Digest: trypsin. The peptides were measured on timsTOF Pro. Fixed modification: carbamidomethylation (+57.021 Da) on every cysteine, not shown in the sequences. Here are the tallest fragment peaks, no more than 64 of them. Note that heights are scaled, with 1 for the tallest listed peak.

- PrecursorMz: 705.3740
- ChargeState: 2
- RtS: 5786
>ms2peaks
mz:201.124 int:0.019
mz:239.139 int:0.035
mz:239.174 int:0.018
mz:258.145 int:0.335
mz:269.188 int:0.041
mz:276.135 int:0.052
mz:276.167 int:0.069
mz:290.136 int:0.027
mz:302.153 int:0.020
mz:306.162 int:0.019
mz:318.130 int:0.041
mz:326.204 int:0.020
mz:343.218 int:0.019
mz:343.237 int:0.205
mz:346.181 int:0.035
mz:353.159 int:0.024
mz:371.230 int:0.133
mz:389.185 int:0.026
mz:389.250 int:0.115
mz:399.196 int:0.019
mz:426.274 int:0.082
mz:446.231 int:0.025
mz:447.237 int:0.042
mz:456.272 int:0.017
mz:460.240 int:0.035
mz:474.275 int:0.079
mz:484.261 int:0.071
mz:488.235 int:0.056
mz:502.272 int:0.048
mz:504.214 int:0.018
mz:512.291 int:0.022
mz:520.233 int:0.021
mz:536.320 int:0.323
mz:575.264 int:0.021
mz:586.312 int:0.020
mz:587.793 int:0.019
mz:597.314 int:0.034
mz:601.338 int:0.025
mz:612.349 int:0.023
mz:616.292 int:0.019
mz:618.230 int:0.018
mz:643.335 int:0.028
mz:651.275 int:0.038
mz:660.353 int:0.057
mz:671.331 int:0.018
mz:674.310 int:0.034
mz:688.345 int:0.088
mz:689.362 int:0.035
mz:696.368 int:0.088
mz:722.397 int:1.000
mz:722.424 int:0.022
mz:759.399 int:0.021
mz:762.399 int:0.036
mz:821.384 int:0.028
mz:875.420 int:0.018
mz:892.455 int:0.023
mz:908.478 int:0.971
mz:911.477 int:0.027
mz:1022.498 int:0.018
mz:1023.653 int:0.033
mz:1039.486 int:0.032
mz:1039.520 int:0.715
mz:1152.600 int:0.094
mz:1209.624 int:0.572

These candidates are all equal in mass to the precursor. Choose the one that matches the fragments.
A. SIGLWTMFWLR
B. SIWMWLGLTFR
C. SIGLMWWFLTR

C, which is SIGLMWWFLTR. Matched b and y ions by option: 7 for A, 3 for B and 13 for C.

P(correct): 0.99
Assigned peaks: y5 (722.40), y6 (908.48), y7 (1039.52), y9 (1209.62), b3 (258.15), y4 (536.32), a4 (343.24), b4 (371.23), y3 (389.25), y8 (1152.60), prec-H2O++ (696.37), b6 (688.35), a5 (474.28), b5-H2O (484.26), y2 (276.17), a6 (660.35), int(GLMW) (488.24), b5 (502.27), int(WFL) (447.24), int(MWWF) (651.28), y6-NH3++ (446.23), int(WWF) (520.23), int(GLM) (302.15), b2 (201.12), y7-NH3 (1022.50)